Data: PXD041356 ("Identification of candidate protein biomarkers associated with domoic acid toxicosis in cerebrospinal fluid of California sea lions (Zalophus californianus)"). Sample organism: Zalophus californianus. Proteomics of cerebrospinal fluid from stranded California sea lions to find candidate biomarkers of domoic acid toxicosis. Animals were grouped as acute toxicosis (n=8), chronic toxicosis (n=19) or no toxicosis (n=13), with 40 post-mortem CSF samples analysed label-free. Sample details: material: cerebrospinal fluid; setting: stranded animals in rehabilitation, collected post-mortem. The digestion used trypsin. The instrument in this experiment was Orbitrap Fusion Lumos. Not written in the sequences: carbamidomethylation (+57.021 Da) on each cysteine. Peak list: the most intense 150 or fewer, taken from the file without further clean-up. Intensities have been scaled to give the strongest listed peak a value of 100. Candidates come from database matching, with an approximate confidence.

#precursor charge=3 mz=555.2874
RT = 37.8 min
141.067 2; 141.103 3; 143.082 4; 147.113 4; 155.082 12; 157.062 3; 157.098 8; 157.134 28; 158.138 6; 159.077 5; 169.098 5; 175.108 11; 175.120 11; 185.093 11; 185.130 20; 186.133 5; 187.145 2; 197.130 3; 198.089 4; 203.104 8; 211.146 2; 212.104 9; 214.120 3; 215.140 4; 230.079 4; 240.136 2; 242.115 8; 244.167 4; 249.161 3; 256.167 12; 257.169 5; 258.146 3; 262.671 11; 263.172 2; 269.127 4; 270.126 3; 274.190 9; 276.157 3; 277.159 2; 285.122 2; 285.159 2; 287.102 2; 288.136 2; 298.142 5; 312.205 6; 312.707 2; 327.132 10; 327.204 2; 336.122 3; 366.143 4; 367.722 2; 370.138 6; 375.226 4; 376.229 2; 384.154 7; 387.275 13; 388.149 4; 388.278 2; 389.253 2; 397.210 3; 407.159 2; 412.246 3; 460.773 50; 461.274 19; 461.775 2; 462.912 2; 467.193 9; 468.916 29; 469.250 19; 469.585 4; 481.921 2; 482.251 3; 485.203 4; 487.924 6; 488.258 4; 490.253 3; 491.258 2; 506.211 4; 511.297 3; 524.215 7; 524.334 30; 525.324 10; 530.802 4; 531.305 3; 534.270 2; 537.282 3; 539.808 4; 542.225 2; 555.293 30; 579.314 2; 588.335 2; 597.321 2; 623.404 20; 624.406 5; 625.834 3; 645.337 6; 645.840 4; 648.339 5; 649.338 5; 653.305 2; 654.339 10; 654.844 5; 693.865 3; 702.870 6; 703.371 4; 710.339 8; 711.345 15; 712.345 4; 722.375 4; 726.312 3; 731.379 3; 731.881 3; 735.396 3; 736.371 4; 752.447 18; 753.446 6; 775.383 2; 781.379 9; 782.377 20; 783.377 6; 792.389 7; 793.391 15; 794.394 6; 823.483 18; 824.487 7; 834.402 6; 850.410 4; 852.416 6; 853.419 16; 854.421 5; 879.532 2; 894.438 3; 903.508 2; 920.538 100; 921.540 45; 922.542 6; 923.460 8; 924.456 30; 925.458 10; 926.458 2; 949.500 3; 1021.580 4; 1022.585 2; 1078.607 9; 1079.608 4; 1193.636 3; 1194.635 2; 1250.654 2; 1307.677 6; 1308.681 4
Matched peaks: y1 +R = 175.120, y2 +V = 274.190, y3 +I = 387.275, y4 +H = 524.334, y4 2+ = 262.671, y5 +V = 623.404, y5 2+ = 312.205, y6 +E = 752.447, y7 +A = 823.483, y7 2+ = 412.246, y8 +P = 920.538, y8 2+ = 460.773, y9 +T = 1021.580, y9 2+ = 511.297, y10 +G = 1078.607, y10 2+ = 539.808, y11 +D = 1193.636, y11 2+ = 597.321, y12 +G = 1250.654, y12 2+ = 625.834, y13 +G = 1307.677, y13 2+ = 654.339, y14 2+ +P = 702.870, y14 3+ = 468.916, y15 2+ +G = 731.379, y15 3+ = 487.924, b2 +TT = 203.104, y6-H2O 2+ = 367.722, y8-NH3 = 903.508, y10-H2O 2+ = 530.802, y13-H2O 2+ = 645.337, y14-H2O 2+ = 693.865, y15-H2O 2+ = 722.375, b2-H2O = 185.093, b3-H2O = 242.115, b9-H2O = 726.312, b16-H2O 2+ = 736.371, a2 = 175.108, int. TG-H2O = 141.067, int. PA-CO = 141.103, int. GP = 155.082, int. TG = 159.077, int. PA = 169.098, int. GPG = 212.104, int. GGD = 230.079, int. GPGG = 269.127, int. GGDG = 287.102, int. PAE = 298.142, int. PGGD = 327.132, int. PGGDG = 384.154, int. PAEV = 397.210, int. PGGDGT = 485.203, int. PAEVH = 534.270, y4 2+ 13C = 263.172, y5 2+ 13C = 312.707, y3 13C = 388.278, y8 2+ 13C = 461.274, y8 2+ 13C2 = 461.775, y14 3+ 13C = 469.250, y14 3+ 13C2 = 469.585, y15 3+ 13C = 488.258, y10-H2O 2+ 13C = 531.305, y5 13C = 624.406, y13-H2O 2+ 13C = 645.840, y13 2+ 13C = 654.844, y14 2+ 13C = 703.371, y15 2+ 13C = 731.881, y6 13C = 753.446, y7 13C = 824.487, y8 13C = 921.540, y8 13C2 = 922.542, y9 13C = 1022.585, y10 13C = 1079.608, y11 13C = 1194.635, y13 13C = 1308.681
What it could be:
  TTGPGGDGTPAEVHIVR (confidence 99%)
Mods: none
Chemical formula: C70H114N22O25
Error: +4.7 ppm
Cleavages seen: 15 of 16
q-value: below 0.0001
Taxon: Zalophus californianus
Neutral mass: 1662.840 Da
Likely also present: ALAAAGYDVEK/2 at m/z 554.29, with y1 = 147.113, b2 = 185.130, b3 = 256.167, y2 = 276.157, b4 = 327.204, y3 = 375.226, y4 = 490.253, y6 = 710.339, y7 = 781.379, y8 = 852.416